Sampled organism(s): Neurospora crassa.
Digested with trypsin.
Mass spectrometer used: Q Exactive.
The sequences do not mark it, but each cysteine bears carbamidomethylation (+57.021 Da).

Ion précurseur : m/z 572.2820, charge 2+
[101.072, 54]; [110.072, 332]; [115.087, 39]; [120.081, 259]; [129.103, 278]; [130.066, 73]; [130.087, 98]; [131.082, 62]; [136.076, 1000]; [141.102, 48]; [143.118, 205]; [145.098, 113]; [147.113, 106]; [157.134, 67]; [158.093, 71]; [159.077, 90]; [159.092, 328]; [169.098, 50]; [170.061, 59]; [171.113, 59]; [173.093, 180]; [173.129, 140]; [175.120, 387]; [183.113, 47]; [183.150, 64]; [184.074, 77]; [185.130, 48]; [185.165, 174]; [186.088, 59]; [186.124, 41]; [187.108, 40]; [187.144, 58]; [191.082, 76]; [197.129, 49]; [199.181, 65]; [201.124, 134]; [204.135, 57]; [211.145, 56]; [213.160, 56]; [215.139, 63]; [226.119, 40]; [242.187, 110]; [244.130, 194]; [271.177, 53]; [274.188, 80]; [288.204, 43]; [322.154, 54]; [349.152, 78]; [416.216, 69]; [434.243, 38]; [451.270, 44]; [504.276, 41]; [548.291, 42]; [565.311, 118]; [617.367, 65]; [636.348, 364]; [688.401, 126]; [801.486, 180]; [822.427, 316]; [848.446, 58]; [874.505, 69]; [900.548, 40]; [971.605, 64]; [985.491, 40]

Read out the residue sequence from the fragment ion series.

The precursor at m/z 572.2820, charge 2+, has a neutral mass of 1142.549 Da.

Reading the y ions from the C-terminus, with water plus a proton (19.018) as the start:
y1 175.120: +156.102 = R
y2 288.204: +113.084 = L/I
y3 451.270: +163.066 = Y
y4 565.311: +114.041 = N
y5 636.348: +71.037 = A
y6 822.427: +186.079 = W
y7 985.491: +163.064 = Y
Step from the final y ion to the whole peptide (MH+): 158.07 = possibly A + S, or G + T (order not shown)

Sequence with mass gaps: [158.07 Da]YWANYLR. L is written for L/I.

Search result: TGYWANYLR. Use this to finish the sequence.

TG weighs 158.069, for the gap of 158.07.
Whole peptide: calculated 1142.551 Da, measured 1142.549.

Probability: 0.99
Fragment assignments: 175.12: y1; 288.20: y2; 451.27: y3; 565.31: y4; 636.35: y5; 822.43: y6; 985.49: y7; 159.08: b2; 158.09: y1-NH3; 271.18: y2-NH3; 434.24: y3-NH3; 131.08: a2; 349.15: internal-ANY; 136.08: Imm-Y; 159.09: Imm-W